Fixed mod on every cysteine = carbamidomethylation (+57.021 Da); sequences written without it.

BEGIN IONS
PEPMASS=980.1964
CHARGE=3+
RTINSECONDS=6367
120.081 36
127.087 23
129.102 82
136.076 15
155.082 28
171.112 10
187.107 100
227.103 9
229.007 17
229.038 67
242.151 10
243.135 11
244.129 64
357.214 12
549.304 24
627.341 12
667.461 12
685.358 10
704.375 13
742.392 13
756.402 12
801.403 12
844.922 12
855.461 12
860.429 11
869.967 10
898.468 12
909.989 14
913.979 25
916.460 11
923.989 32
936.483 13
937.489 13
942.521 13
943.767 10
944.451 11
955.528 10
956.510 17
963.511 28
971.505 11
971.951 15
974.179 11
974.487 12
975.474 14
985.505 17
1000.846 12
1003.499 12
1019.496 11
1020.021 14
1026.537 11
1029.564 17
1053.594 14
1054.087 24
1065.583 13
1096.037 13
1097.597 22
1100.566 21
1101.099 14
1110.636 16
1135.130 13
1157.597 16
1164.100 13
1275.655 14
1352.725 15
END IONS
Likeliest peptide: KEGKAAEAVAAAVGTGATTAAVMAAAGIAAIGPA
Reliability: high
Close rivals: none
Mods: none; Molecular formula: C126H216N36O42S; Precursor error: +2.7 ppm; Share of listed intensity explained: 31%; Bonds covered: 11 of 33; From protein: Microtubule-associated protein 1B (MAP1B, P46821); Species: Homo sapiens
Fragment assignments:
m/z 187.107: y2
m/z 244.129: y3
m/z 963.511: b22(2+)
m/z 913.979: b21(2+)
m/z 549.304: b12(2+)
m/z 1097.597: b12
m/z 1020.021: b23-H2O(2+)
m/z 937.489: y33(3+)
m/z 1164.100: b27(2+)
m/z 627.341: b14(2+)
m/z 357.214: y4
m/z 1026.537: b11
m/z 974.179: precursor-H2O(3+)
m/z 955.528: b10
m/z 869.967: b20-NH3(2+)
m/z 242.151: int(AVA)

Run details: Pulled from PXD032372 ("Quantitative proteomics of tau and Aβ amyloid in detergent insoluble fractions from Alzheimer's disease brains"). The sample derives from Homo sapiens. The sample: material: frontal cortex; clinical group: Alzheimer's disease. Peptides were generated by digestion with Lys-N. Fragmentation: HCD; instrument: Orbitrap Eclipse.